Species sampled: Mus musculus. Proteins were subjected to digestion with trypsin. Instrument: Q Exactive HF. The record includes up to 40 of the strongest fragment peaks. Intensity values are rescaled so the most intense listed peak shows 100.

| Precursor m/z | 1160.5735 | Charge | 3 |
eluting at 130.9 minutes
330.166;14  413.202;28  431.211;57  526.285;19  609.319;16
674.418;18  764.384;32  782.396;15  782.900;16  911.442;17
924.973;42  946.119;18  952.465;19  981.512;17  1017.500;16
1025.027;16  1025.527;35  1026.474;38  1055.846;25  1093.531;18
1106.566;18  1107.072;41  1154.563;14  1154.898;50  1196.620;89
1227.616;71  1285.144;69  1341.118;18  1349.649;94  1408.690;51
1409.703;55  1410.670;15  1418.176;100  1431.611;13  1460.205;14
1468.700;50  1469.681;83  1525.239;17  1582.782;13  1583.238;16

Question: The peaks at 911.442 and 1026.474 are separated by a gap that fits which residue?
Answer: gap=115.032; residue=aspartate (D); residue mass=115.027

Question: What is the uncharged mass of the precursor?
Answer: 3478.699 Da, calculated as (m/z − 1.00728) × 3.

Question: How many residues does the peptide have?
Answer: 30 residues.

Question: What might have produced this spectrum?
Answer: TTIDLTHEDNQYSIGNLRPDTEYEVSLISR (secure, 99%)

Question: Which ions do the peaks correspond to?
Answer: int(TID) = 330.17, b4-H2O = 413.20, b4 = 431.21, b5-H2O = 526.29, y6 = 674.42, b7-H2O = 764.38, b7 = 782.40, y13 2+ = 782.90, b8 = 911.44, y16 2+ = 924.97, y17 2+ = 981.51, y18 2+ = 1025.03, y18 2+ isotope = 1025.53, b9 = 1026.47, y19 2+ = 1106.57, y19 2+ isotope = 1107.07, prec-H2O 3+ = 1154.56, prec-NH3 3+ = 1154.90, y10 = 1196.62, y21 2+ = 1227.62, y22 2+ = 1285.14, y23-NH3 2+ = 1341.12, y23 2+ = 1349.65, y12 = 1408.69, y12 isotope = 1409.70, y24 2+ = 1418.18, b12 = 1431.61, y25-NH3 2+ = 1460.21, y25 2+ = 1468.70, y26 2+ = 1525.24